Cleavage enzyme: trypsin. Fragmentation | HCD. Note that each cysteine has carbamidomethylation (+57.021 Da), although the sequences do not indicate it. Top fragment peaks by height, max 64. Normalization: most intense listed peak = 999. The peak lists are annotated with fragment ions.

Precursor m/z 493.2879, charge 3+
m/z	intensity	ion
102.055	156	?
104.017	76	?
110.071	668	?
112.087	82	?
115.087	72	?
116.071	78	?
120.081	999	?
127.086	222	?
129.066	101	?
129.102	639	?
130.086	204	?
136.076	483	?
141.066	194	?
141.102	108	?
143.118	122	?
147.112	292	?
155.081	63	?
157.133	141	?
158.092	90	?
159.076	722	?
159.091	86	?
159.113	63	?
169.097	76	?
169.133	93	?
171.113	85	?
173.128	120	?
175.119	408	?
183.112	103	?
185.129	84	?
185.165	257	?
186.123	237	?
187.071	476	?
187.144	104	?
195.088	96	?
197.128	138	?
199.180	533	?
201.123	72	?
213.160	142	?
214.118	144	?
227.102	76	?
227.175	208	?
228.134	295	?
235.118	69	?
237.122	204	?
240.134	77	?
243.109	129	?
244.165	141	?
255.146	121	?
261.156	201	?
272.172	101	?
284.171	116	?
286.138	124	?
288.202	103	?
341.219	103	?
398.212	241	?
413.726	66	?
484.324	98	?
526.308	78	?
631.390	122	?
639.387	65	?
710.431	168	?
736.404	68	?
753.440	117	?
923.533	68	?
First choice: unidentified